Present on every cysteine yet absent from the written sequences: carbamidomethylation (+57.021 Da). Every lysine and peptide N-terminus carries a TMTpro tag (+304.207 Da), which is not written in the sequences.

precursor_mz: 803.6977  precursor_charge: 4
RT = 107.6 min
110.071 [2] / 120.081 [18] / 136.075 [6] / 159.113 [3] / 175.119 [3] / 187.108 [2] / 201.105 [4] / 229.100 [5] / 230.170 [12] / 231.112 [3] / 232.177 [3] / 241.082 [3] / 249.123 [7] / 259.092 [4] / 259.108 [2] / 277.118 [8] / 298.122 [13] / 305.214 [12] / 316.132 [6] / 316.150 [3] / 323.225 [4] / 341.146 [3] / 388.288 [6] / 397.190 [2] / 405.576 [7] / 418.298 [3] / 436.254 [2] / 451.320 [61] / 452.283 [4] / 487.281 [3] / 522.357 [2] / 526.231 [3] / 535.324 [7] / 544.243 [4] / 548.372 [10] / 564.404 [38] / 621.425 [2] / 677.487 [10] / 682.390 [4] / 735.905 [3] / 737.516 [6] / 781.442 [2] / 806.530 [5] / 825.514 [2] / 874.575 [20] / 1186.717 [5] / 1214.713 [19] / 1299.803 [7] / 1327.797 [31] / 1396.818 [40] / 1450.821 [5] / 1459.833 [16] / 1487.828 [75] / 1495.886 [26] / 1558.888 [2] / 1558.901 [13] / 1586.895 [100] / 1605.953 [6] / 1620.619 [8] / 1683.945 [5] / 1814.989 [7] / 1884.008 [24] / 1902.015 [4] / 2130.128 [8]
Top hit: KHPNEICVPMSVEFEELLK (prob. 99%)
Modified residues: only the fixed ones; Bonds covered: 14 of 18; Source protein: Splicing factor 3A subunit 3 (Sf3a3, Q9D554); Location: 97-115; Measured neutral mass: 3210.762 Da; Order not shown by the fragments: P3-E5, V12-E13, F14-E15
Identified fragments:
ion	m/z
Imm-H	110.071
Imm-F	120.081
SV-28 internal	159.113
SV internal	187.108
PM-28 internal	201.105
PM internal	229.100
EE-18 internal	241.082
EF-28 internal	249.123
EE internal	259.092
EF-18 internal	259.108
EF internal	277.118
PMS-18 internal	298.122
cleaved tag	305.214
PMS internal	316.132
SVE internal	316.150
PNE internal	341.146
b5^3+	405.576
y1	451.320
PMSVE internal	544.243
y2	564.404
y3	677.487
b7-17^2+	735.905
b1	737.516
y4	806.530
b2	874.575
a5	1186.717
b5	1214.713
a6	1299.803
b6	1327.797
a7	1459.833
b7	1487.828
a8	1558.901
b8	1586.895
b9	1683.945
b10	1814.989
b11-18	1884.008
b11	1902.015
b13	2130.128

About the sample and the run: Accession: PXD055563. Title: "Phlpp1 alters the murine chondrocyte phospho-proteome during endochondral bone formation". The biological material was derived from Mus musculus. The protease used was trypsin. Acquisition was done on Orbitrap Fusion Lumos.